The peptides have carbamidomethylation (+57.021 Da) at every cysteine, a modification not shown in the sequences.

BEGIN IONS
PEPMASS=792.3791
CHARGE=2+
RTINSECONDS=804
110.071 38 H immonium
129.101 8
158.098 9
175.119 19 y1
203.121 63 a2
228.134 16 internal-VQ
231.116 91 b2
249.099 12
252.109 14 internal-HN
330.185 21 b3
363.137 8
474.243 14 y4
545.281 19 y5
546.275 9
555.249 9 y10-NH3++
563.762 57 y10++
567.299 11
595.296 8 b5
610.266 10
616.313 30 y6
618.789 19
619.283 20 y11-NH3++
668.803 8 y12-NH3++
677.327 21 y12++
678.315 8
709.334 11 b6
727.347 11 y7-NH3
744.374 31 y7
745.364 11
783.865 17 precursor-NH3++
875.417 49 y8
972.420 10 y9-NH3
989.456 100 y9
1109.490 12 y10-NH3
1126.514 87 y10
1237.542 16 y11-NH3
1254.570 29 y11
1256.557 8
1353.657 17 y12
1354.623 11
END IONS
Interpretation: MVVQHNMQAANANR
Assignment confidence: near certain, 99%
Intensity explained: 87%
Cleavages seen: 10 of 13
Residues whose order the peaks leave open: M1-V2, N11-N13

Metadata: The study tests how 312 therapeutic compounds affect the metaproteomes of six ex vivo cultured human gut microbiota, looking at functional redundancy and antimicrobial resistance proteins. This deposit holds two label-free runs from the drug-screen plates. Protein cleavage by trypsin. Fragment spectra were generated by HCD and measured on Orbitrap Exploris 480.